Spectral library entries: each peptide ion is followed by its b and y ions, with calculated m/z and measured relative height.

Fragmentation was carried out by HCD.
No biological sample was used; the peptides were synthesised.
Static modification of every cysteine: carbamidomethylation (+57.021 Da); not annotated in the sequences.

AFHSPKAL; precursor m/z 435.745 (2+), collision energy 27
326.692; 100 = y6++
203.139; 66 = y2
356.172; 58 = b3
515.319; 47 = y5
132.102; 45 = y1
443.204; 45 = b4
652.378; 22 = y6
219.113; 19 = b2
370.198; 19 = b7++
331.234; 18 = y3
334.679; 15 = b6++
668.352; 8 = b6

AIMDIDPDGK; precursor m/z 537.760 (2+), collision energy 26
890.392; 100 = y8
185.128; 43 = b2
759.352; 39 = y7
416.214; 24 = y4
445.700; 23 = y8++
644.325; 16 = y6
531.241; 13 = y5
431.196; 6 = b4
204.134; 4 = y2
316.169; 3 = b3
502.242; 2 = y9++

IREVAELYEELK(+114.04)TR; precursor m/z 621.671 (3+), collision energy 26
811.467; 100 = b7
889.474; 62 = y6
698.383; 61 = b6
760.431; 60 = y5
518.305; 55 = y3
631.389; 48 = y4
974.531; 31 = b8
276.167; 26 = y2
526.772; 25 = y7++
1052.537; 22 = y7
552.290; 16 = b9++
1103.573; 14 = b9
406.237; 13 = b7++
487.769; 12 = b8++
616.812; 12 = b10++
1232.616; 12 = b10
445.241; 10 = y6++
316.198; 9 = y4++
569.341; 8 = b5
794.422; 8 = b12++
175.119; 7 = y1
349.695; 7 = b6++
583.314; 7 = y8++
380.719; 4 = y5++
498.303; 4 = b4
844.946; 3 = b13++
875.460; 3 = y13++
1345.700; 3 = b11
673.354; 2 = b11++
1165.621; 2 = y8
259.656; 1 = y3++
270.192; 1 = b2

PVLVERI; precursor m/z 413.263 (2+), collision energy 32
629.398; 100 = y5
516.314; 57 = y4
728.466; 42 = y6
197.128; 25 = b2
288.203; 6 = y2
417.246; 6 = y3
310.213; 4 = b3

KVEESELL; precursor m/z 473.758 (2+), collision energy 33
132.102; 100 = y1
702.330; 92 = b6
815.415; 34 = b7
245.186; 23 = y2
573.288; 15 = b5
486.256; 14 = b4
357.213; 11 = b3
228.171; 4 = b2

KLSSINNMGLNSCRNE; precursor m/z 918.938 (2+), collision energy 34
949.416; 100 = y8
1308.542; 61 = y11
1080.456; 53 = y9
779.310; 42 = y6
1194.499; 35 = y10
665.267; 32 = y5
892.394; 22 = y7
242.186; 19 = b2
329.218; 18 = b3
578.235; 17 = y4
418.204; 12 = y3
529.334; 12 = b5
1421.626; 12 = y12
1508.658; 12 = y13
416.250; 8 = b4
643.377; 6 = b6
888.461; 6 = b8
1595.690; 6 = y14
148.060; 4 = y1
757.420; 4 = b7
845.412; 4 = b15++

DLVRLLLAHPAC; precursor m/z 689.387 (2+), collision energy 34
347.138; 100 = y3
1031.636; 67 = b9
894.577; 42 = b8
179.048; 30 = y1
516.322; 27 = b9++
250.086; 22 = y2
600.367; 15 = b11++
823.540; 10 = b7
564.848; 6 = b10++
631.874; 5 = y11++
484.197; 4 = y4
710.456; 4 = b6
229.118; 3 = b2
484.288; 3 = b4
555.234; 2 = y5
668.318; 2 = y6
597.372; 1 = b5

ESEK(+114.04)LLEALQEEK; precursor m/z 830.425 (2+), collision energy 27
959.504; 100 = y8
846.420; 76 = y7
1072.589; 73 = y9
717.378; 47 = y6
533.257; 26 = y4
646.341; 25 = y5
657.867; 24 = y10++
405.198; 18 = y3
701.346; 17 = b5
814.430; 15 = b6
722.388; 14 = y11++
276.155; 12 = y2
588.262; 12 = b4
1314.726; 10 = y10
765.904; 9 = y12++
943.473; 9 = b7
147.113; 8 = y1
1127.594; 7 = b9
1014.510; 6 = b8
1255.653; 4 = b10
1384.695; 3 = b11
1513.738; 3 = b12
217.082; 2 = b2
1443.769; 2 = y11
346.124; 1 = b3

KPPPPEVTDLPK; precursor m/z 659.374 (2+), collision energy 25
595.327; 100 = y11++
546.800; 32 = y10++
1092.594; 26 = y10
226.155; 15 = b2
244.166; 12 = y2
498.274; 10 = y9++
995.541; 7 = y9
1074.583; 7 = b10
357.250; 6 = y3
961.499; 4 = b9
898.488; 2 = y8
1189.646; 2 = y11
449.748; 1 = y8++

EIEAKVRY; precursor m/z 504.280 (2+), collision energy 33
765.425; 100 = y6
636.383; 62 = y5
565.346; 31 = y4
182.081; 30 = y1
437.251; 26 = y3
413.743; 21 = b7++
243.134; 17 = b2
383.216; 12 = y6++
318.695; 11 = y5++
338.182; 11 = y2
439.758; 11 = y7++
283.176; 3 = y4++
372.177; 3 = b3
878.509; 3 = y7

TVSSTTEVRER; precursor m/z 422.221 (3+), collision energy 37
532.770; 100 = y9++
175.119; 63 = y1
280.169; 45 = y4++
489.254; 30 = y8++
201.123; 27 = b2
688.374; 18 = y5
304.162; 16 = y2
445.738; 14 = y7++
559.331; 14 = y4
789.421; 10 = y6
395.214; 7 = y6++

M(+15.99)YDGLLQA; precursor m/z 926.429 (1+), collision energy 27
596.238; 100 = b5
709.323; 66 = b6
483.154; 59 = b4
426.133; 28 = b3
311.106; 24 = b2
331.198; 20 = y3
218.114; 19 = y2
837.381; 18 = b7
616.330; 6 = y6